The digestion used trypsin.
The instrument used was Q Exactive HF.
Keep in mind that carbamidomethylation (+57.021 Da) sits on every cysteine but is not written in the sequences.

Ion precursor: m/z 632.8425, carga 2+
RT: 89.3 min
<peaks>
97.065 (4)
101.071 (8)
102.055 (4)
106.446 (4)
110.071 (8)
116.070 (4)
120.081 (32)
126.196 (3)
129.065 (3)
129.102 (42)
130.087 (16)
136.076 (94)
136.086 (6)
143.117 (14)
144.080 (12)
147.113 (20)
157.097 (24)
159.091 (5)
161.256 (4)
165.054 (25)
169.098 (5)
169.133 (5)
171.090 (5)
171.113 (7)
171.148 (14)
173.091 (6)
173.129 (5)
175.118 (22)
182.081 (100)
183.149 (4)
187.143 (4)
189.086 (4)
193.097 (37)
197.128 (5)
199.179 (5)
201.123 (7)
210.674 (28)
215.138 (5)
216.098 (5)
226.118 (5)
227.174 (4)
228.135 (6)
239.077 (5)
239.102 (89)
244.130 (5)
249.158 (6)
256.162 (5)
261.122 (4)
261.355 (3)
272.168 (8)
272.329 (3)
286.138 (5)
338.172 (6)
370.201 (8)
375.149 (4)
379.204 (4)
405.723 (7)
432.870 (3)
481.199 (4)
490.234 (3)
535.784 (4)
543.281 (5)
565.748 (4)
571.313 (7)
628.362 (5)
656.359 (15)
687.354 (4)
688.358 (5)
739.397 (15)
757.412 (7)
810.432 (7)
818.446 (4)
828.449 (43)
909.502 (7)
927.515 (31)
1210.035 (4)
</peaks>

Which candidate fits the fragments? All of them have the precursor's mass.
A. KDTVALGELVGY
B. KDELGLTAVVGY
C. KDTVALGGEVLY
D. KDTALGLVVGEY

Choice B (KDELGLTAVVGY). Ion matches (b and y): 6 for A, 10 for B, 3 for C and 2 for D.

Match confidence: firm
Identified fragments: 182.08 y1, 239.10 y2, 338.17 y3, 244.13 b2, 543.28 b5, 656.36 b6, 757.41 b7, 379.20 b7 2+, 828.45 b8, 927.52 b9, 226.12 b2-H2O, 739.40 b7-H2O, 370.20 b7-H2O 2+, 810.43 b8-H2O, 405.72 b8-H2O 2+, 909.50 b9-H2O, 628.36 a6, 129.10 internal VG-CO, 143.12 internal LG-CO, 157.10 internal VG, 171.11 internal LG, 173.09 internal TA, 187.14 internal LT-CO, 197.13 internal LT-H2O, 215.14 internal LT, 256.16 internal VVG, 102.06 immonium E, 136.08 immonium Y